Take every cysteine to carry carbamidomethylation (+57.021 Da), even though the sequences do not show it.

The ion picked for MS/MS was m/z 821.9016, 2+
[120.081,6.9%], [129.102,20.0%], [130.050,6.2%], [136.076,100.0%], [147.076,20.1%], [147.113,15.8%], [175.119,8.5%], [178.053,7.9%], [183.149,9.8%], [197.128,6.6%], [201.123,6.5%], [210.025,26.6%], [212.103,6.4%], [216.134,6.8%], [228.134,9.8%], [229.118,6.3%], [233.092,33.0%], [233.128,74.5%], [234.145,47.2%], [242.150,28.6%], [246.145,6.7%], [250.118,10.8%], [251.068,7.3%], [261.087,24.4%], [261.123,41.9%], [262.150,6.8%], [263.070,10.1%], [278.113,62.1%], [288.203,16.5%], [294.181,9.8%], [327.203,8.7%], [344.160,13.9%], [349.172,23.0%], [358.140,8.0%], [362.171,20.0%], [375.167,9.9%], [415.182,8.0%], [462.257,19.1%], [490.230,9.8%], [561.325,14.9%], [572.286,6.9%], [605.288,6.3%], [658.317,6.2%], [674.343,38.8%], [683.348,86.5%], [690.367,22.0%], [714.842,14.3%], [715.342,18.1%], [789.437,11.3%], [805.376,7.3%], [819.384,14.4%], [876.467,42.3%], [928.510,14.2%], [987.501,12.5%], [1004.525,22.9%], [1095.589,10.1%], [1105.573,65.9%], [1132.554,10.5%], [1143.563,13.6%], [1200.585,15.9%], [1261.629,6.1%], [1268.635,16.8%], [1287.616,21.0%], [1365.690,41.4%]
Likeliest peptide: YNPYTQSVEVLDSK (near certain)
Formula: C73H111N17O26 | Monoisotopic mass: 1641.7886 Da | Precursor mass error: +0.0 ppm | Share of listed intensity explained: 69% | Bond coverage: 12 of 13 | Protein match: phenylalanine 4-monooxygenase (PLOB_00046084, A0ABN8PN39) | Position in protein: 409-422 | Protein's organism: Porites lobata | Precursor neutral mass: 1641.789 Da | Residues the ladder does not order: Y1-N2
Identified fragments:
136.076  imm(Y)
683.348  y12^2+
233.128  int PY-28
1105.573  y10
278.113  b2
234.145  y2
876.467  y8
261.123  int PY
1365.690  y12
674.343  y12-18^2+
261.087  b2-17
349.172  y3
1004.525  y9
690.367  y6
129.102  y1-18
362.171  int PYT
462.257  y4
1268.635  y11
147.113  y1
561.325  y5
344.160  int PYT-18
987.501  y9-17
789.437  y7
250.118  a2
375.167  b3
490.230  int PYTQ
358.140  b3-17
216.134  y2-18
201.123  int VE-28
212.103  int NP
229.118  int VE

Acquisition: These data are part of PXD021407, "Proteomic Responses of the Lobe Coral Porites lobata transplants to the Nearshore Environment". The specimen is from Porites lobata. Protein digestion was performed with trypsin. Acquisition: HCD on Q Exactive.